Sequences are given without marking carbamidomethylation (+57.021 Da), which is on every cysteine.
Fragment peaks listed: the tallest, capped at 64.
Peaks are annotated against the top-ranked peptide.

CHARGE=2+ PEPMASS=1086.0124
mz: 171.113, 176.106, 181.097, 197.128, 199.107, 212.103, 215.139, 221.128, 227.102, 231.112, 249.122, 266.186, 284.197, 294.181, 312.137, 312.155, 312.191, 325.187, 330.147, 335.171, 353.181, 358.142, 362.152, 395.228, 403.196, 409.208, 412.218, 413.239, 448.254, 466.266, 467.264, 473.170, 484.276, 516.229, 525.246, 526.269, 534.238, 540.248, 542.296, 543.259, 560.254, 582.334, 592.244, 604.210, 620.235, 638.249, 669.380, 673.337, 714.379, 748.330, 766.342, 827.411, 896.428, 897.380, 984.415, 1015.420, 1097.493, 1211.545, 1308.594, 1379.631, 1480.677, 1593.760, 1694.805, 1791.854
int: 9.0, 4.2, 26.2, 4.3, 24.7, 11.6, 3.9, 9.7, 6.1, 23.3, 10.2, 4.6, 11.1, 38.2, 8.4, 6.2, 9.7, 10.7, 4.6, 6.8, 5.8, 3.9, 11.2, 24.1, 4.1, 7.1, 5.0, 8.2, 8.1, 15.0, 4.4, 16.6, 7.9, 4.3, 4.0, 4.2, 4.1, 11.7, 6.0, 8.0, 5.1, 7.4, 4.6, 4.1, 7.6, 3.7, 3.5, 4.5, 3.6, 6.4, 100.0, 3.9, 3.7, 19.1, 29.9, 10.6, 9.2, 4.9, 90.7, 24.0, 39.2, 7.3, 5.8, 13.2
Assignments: y2 294.181, y3 409.208, y4 540.248, y6 766.342, y7 897.380, y8 984.415, y9 1097.493, y10 1211.545, y11 1308.594, y12 1379.631, y13 1480.677, y14 1593.760, y15 1694.805, y16 1791.854, y16^2 896.428, b2 249.122, y6-18 748.330, b2-18 231.112, b3-18 362.152, b5-18 560.254, b6-18 673.337, a2 221.128, internal-PT-28 171.113, internal-PT-18 181.097, internal-TI-18 197.128, internal-PT 199.107, internal-PN 212.103, internal-TI 215.139, internal-PE 227.102, internal-TMP-18 312.137, internal-PTI 312.191, internal-PNI 325.187, internal-TMP 330.147, internal-MPE 358.142, internal-PNIS 412.218, internal-PTIT 413.239, internal-PEMD 473.170, internal-PTITA 484.276, internal-PNISM 543.259, internal-PEMDF 620.235
Proposed peptides:
  FTMPTITAPNISMPEMDFK (99%)
Modifications: none
Monoisotopic mass: 2170.0149 Da
Precursor mass error: -2.1 ppm
Explained intensity: 80%
Cleavages seen: 15 of 18
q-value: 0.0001
Organism: Sparus aurata
Neutral mass: 2170.010 Da

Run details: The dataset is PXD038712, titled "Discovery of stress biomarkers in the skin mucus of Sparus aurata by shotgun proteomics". The origin of the sample is Sparus aurata. Sample conditions: material: skin mucus; treatment: hypoxia. Proteolytic enzyme: trypsin. Run on Q Exactive.